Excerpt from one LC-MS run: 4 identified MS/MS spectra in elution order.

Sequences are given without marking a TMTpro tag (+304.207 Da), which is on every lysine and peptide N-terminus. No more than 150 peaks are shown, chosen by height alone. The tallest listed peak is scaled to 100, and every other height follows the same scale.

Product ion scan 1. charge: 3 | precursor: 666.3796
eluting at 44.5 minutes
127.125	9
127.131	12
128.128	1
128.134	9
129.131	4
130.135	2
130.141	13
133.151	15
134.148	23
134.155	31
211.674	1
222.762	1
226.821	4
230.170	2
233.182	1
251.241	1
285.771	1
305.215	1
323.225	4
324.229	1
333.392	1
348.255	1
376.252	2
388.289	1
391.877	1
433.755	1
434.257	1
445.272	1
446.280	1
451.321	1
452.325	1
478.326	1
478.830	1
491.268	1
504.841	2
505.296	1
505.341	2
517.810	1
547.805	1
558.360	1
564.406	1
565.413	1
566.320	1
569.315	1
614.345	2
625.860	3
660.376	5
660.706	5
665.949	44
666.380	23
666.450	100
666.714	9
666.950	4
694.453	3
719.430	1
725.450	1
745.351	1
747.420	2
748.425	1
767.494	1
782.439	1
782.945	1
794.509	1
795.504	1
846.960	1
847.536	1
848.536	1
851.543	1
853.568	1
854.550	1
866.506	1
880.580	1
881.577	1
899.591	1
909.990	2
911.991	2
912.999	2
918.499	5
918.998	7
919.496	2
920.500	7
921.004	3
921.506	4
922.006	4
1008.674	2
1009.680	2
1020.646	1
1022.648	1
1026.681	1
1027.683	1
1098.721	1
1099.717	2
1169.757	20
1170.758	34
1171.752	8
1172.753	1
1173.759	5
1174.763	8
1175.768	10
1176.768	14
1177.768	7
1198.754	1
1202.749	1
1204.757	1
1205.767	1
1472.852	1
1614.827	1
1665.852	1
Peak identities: 134.155 -> tag reporter, 134.148 -> tag reporter, 666.380 -> precursor(3+), 133.151 -> tag reporter, 130.141 -> tag reporter, 127.131 -> tag reporter, 127.125 -> tag reporter, 666.714 -> precursor(3+)+i, 128.134 -> tag reporter, 660.706 -> precursor-18(3+)+i, 660.376 -> precursor-18(3+), 129.131 -> tag reporter, 625.860 -> y8(2+), 694.453 -> y3, 747.420 -> b4, 130.135 -> tag reporter, 305.215 -> cleaved tag, 782.439 -> y11(2+), 128.128 -> tag reporter, 866.506 -> y5, 434.257 -> b1, 566.320 -> b7(2+), 433.755 -> y5(2+), 719.430 -> a4, 491.268 -> y6(2+), 505.296 -> b2, 782.945 -> y11(2+)+i, 748.425 -> b4+i, 569.315 -> y7(2+)
Ranked matches:
1. EALELRDGDKSR - fairly high
PTMs: only the fixed ones; Backbone bonds with an ion: 7 of 11

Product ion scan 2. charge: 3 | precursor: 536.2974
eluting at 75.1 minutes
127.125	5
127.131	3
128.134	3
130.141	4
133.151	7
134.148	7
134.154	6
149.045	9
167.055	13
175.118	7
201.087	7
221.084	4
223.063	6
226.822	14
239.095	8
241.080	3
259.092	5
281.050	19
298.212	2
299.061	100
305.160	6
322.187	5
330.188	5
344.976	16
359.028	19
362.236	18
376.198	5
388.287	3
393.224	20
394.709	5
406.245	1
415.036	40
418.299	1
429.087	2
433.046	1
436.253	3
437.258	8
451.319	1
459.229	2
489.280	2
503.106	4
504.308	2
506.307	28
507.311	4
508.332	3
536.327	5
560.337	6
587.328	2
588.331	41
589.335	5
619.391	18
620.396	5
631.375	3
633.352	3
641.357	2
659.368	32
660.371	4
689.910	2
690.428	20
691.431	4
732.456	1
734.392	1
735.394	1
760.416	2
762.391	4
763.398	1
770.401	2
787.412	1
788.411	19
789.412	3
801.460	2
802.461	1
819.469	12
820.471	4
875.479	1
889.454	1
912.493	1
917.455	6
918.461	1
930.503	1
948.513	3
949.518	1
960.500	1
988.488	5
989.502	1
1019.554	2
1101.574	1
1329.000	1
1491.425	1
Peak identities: 588.331 -> b3, 659.368 -> b4, 506.307 -> y4, 690.428 -> y6, 393.224 -> y3, 788.411 -> b5, 619.391 -> y5, 362.236 -> b1, 819.469 -> y7, 175.118 -> y1, 133.151 -> tag reporter, 134.148 -> tag reporter, 201.087 -> int(EA), 917.455 -> b6, 560.337 -> a3, 305.160 -> y2-17, 134.154 -> tag reporter, 322.187 -> y2, 259.092 -> int(EE), 376.198 -> y3-17, 589.335 -> b3+i, 988.488 -> b7, 620.396 -> y5+i, 127.125 -> tag reporter, 660.371 -> b4+i, 691.431 -> y6+i, 507.311 -> y4+i, 820.471 -> y7+i, 130.141 -> tag reporter, 241.080 -> int(EE-18), 128.134 -> tag reporter, 127.131 -> tag reporter, 948.513 -> y8, 789.412 -> b5+i, 631.375 -> a4, 801.460 -> y7-18, 641.357 -> b4-18, 298.212 -> int(ALI), 1019.554 -> y9, 770.401 -> b5-18, 760.416 -> a5, 489.280 -> y4-17, 918.461 -> b6+i, 930.503 -> y8-18, 949.518 -> y8+i, 960.500 -> a7, 802.461 -> y7-18+i, 1101.574 -> b8, 889.454 -> a6
Ranked matches:
1. GPEAEEALIAFR - high
PTMs: only the fixed ones; Backbone bonds with an ion: 10 of 11

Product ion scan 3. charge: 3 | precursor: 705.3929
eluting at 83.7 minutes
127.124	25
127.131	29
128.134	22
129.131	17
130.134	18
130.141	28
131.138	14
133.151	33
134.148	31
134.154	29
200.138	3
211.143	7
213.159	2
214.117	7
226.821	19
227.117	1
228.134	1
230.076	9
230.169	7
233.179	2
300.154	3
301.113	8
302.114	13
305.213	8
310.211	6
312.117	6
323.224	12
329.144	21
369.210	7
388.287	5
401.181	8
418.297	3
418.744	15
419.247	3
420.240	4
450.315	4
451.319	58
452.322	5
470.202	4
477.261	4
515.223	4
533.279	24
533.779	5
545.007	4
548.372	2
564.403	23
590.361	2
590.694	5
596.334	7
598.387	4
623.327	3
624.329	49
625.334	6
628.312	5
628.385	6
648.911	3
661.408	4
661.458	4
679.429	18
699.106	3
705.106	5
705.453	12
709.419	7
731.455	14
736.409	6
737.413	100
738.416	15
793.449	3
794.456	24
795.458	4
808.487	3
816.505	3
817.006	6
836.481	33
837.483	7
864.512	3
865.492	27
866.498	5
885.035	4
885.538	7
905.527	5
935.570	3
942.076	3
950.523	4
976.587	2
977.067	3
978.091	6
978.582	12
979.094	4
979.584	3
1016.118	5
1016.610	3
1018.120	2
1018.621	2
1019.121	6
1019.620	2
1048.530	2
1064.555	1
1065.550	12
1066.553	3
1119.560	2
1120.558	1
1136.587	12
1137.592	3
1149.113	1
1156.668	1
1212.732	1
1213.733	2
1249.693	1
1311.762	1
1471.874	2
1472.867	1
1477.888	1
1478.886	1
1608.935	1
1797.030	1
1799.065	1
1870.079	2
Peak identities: 737.413 -> b4, 451.319 -> y1, 624.329 -> b3, 133.151 -> tag reporter, 836.481 -> b5, 134.148 -> tag reporter, 134.154 -> tag reporter, 127.131 -> tag reporter, 130.141 -> tag reporter, 865.492 -> y5, 127.124 -> tag reporter, 794.456 -> y4, 564.403 -> y2, 128.134 -> tag reporter, 329.144 -> int(VND), 679.429 -> y3, 130.134 -> tag reporter, 129.131 -> tag reporter, 738.416 -> b4+i, 131.138 -> tag reporter, 978.582 -> y6, 1065.550 -> b7, 1136.587 -> b8, 230.076 -> int(ND), 301.113 -> int(NDA), 305.213 -> cleaved tag, 709.419 -> a4, 596.334 -> a3, 214.117 -> int(VN), 837.483 -> b5+i, 625.334 -> b3+i, 452.322 -> y1+i, 866.498 -> y5+i, 420.240 -> b1, 477.261 -> b2, 950.523 -> b6, 795.458 -> y4+i, 979.584 -> y6+i, 808.487 -> a5, 1137.592 -> b8+i, 1066.553 -> b7+i, 300.154 -> int(DAL), 1119.560 -> b8-17, 213.159 -> int(IV), 1048.530 -> b7-17, 1120.558 -> b8-17+i
Ranked matches:
1. DGFIVNDALADDLK - high
PTMs: only the fixed ones; Backbone bonds with an ion: 13 of 13

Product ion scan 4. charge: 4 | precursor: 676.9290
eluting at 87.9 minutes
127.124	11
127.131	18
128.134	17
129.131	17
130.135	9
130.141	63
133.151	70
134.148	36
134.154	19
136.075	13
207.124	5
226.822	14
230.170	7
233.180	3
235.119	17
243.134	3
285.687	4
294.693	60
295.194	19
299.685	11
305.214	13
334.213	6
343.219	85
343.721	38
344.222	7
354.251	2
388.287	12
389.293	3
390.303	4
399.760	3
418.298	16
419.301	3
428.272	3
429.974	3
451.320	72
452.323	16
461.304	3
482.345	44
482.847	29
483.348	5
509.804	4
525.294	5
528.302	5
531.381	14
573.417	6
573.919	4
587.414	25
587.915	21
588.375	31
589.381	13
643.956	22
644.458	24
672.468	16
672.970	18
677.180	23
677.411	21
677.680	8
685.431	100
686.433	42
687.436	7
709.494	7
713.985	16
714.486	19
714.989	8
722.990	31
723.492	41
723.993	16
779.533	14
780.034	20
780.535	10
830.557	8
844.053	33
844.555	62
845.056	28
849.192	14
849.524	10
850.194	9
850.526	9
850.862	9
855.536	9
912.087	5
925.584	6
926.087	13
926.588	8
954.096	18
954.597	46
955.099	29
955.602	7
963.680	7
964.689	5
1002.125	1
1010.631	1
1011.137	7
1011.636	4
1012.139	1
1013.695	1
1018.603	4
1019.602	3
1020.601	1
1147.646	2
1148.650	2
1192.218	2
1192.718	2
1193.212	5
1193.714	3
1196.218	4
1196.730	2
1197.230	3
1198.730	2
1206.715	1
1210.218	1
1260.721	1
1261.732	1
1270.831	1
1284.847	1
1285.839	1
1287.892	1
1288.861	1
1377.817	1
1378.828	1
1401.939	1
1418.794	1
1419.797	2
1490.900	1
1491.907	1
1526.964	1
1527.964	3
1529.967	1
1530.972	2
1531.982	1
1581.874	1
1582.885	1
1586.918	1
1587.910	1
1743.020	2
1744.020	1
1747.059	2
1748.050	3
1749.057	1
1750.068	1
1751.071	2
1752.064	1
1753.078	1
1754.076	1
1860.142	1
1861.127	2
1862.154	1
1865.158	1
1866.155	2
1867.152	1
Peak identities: 685.431 -> y3, 343.219 -> y3(2+), 451.320 -> y1, 133.151 -> tag reporter, 130.141 -> tag reporter, 844.555 -> b10(2+)+i, 294.693 -> y2(2+), 482.345 -> b3(2+), 686.433 -> y3+i, 723.492 -> b8(2+)+i, 343.721 -> y3(2+)+i, 134.148 -> tag reporter, 844.053 -> b10(2+), 588.375 -> y2, 722.990 -> b8(2+), 482.847 -> b3(2+)+i, 845.056 -> b10(2+)+2i, 587.414 -> b5(2+), 644.458 -> b6(2+)+i, 643.956 -> b6(2+), 587.915 -> b5(2+)+i, 780.034 -> b9(2+)+i, 714.486 -> b8-18(2+)+i, 134.154 -> tag reporter, 295.194 -> y2(2+)+i, 954.096 -> b12(2+), 672.970 -> b7(2+)+i, 127.131 -> tag reporter, 128.134 -> tag reporter, 129.131 -> tag reporter, 235.119 -> int(PH), 723.993 -> b8(2+)+2i, 672.468 -> b7(2+), 418.298 -> b1, 452.323 -> y1+i, 713.985 -> b8-18(2+), 531.381 -> b2, 779.533 -> b9(2+), 305.214 -> cleaved tag, 926.087 -> b11(2+)+i, 589.381 -> y2+i, 136.075 -> immonium Y, 127.124 -> tag reporter, 780.535 -> b9(2+)+2i, 130.135 -> tag reporter, 855.536 -> y5, 926.588 -> b11(2+)+2i, 714.989 -> b8-18(2+)+2i, 344.222 -> y3(2+)+2i, 963.680 -> b3, 687.436 -> y3+2i, 925.584 -> b11(2+), 483.348 -> b3(2+)+2i, 964.689 -> b3+i, 207.124 -> int(PH-28), 509.804 -> y6(2+), 390.303 -> a1, 1018.603 -> y6, 1019.602 -> y6+i, 419.301 -> b1+i, 428.272 -> y5(2+), 243.134 -> int(LE), 399.760 -> y4(2+), 1147.646 -> y7, 1148.650 -> y7+i, 1419.797 -> y10+i, 1010.631 -> b13(2+), 1261.732 -> y8+i, 1418.794 -> y10, 1260.721 -> y8, 1020.601 -> y6+2i, 1002.125 -> b13-17(2+)
Ranked matches:
1. LIKPLLGTLEYGLPHK - high
PTMs: only the fixed ones; Backbone bonds with an ion: 14 of 15

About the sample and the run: Proteolysis: trypsin. Instrument used: Orbitrap Fusion Lumos.